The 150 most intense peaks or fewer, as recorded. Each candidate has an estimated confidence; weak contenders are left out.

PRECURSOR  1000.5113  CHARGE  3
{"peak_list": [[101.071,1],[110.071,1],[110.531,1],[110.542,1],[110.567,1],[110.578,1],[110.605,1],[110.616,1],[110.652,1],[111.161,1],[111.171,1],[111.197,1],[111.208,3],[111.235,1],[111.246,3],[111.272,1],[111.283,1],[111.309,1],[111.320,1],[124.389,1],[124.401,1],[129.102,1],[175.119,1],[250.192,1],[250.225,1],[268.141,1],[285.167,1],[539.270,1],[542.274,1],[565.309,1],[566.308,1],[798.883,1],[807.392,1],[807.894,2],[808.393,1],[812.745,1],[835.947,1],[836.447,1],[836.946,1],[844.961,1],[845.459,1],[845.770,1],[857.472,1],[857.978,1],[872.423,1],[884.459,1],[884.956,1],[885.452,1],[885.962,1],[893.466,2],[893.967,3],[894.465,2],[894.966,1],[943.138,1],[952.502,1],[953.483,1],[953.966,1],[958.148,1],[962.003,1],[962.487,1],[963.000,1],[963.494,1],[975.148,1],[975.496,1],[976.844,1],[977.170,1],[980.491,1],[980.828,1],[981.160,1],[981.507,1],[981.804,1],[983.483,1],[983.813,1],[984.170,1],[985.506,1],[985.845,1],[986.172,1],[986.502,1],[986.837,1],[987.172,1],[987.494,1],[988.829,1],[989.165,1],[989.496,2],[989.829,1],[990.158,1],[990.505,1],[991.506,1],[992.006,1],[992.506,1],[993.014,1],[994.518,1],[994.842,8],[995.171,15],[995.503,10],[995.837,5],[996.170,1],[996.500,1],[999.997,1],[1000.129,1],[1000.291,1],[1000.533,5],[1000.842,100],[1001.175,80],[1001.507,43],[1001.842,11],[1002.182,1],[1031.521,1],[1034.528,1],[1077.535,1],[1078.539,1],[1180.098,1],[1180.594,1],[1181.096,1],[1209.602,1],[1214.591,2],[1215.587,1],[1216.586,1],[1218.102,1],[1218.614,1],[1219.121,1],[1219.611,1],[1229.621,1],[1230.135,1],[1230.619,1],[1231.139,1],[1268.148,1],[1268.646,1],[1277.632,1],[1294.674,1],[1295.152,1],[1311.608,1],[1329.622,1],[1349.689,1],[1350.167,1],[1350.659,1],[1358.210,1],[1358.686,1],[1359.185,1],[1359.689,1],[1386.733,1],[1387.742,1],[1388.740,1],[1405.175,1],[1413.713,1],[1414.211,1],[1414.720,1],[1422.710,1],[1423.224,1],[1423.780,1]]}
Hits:
- QRQEVYQVLLEQRDHPTANEVYQR: high
Calculated monoisotopic mass: 2998.5009 Da; Explained intensity: 18%; Bonds covered: 12 of 23; Protein: Ferric uptake regulator, Fur family (Amuc_0486, B2UNV4); Location: 28-51; Measured neutral mass: 2998.512 Da; Order not fixed by the main ion series: Q1-R2, Q3-E4, Y6-Q7, L9-E11, Q12-R13, T17-E20, V21-Q23
Peak identities: 995.171 -> precursor-NH3^3+i, 995.503 -> precursor-NH3^3+2i, 994.842 -> precursor-NH3^3, 995.837 -> precursor-NH3^3+3i, 893.967 -> b14^2+i, 893.466 -> b14^2, 807.894 -> y13^2+i, 894.465 -> b14^2+2i, 1214.591 -> y10, 1215.587 -> y10+i, 807.392 -> y13^2, 175.119 -> y1, 808.393 -> y13^2+2i, 1387.742 -> b11+i, 994.518 -> precursor-H2O^3, 1077.535 -> y9, 565.309 -> y4, 894.966 -> b14^2+3i, 1386.733 -> b11, 285.167 -> b2, 962.487 -> y8-H2O, 884.956 -> b14-NH3^2, 980.491 -> y8, 1216.586 -> y10+2i, 1078.539 -> y9+i, 268.141 -> b2-NH3, 1229.621 -> y20^2, 835.947 -> b13^2, 1349.689 -> y22-NH3^2, 836.447 -> b13^2+i, 885.452 -> b14-NH3^2+i, 962.003 -> b15^2, 542.274 -> b4, 884.459 -> b14-H2O^2, 1209.602 -> b20-NH3^2, 1388.740 -> b11+2i, 566.308 -> y4+i, 798.883 -> y13-NH3^2, 953.483 -> b15-NH3^2, 963.494 -> y8-H2O+i, 539.270 -> y9^2, 1329.622 -> y11, 110.071 -> immonium H, 101.071 -> a1, 1311.608 -> y11-H2O, 836.946 -> b13^2+2i, 1034.528 -> y17^2, 1180.098 -> y19^2, 1031.521 -> b8

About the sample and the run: This one is from Akkermansia muciniphila ATCC BAA-835. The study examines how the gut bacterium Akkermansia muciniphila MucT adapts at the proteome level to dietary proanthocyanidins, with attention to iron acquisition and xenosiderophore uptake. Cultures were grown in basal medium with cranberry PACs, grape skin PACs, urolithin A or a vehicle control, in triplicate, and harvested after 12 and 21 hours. Conditions of this sample: strain: MucT (ATCC BAA-835); material: cells; medium: basal medium; treatment: vehicle control; time: 21 h. Digestion: trypsin. Acquisition: HCD on Orbitrap Exploris 480.